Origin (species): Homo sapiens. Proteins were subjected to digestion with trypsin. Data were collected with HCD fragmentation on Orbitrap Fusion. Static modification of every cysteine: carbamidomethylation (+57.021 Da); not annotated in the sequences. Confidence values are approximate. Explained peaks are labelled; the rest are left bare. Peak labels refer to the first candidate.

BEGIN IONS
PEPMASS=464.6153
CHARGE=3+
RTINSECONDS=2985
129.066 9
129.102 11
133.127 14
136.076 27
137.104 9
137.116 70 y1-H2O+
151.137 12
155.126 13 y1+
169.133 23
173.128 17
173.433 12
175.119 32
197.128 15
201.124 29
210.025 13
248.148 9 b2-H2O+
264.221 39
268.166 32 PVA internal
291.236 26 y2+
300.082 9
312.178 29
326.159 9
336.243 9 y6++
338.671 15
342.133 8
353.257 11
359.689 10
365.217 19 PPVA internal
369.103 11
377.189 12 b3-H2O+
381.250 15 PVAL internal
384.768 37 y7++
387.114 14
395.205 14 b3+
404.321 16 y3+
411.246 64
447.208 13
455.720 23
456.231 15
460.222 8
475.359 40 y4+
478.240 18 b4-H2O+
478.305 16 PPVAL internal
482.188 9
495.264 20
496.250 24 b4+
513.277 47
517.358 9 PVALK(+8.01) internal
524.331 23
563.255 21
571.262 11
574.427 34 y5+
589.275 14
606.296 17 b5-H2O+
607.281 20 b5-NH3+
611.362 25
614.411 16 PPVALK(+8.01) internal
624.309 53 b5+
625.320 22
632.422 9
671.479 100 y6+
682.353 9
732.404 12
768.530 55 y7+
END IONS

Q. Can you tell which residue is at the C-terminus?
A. The residue is lysine (K).

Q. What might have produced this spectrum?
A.
* K(+8.01)EETQPPVALK(+8.01)K(+8.01)	very high, 99%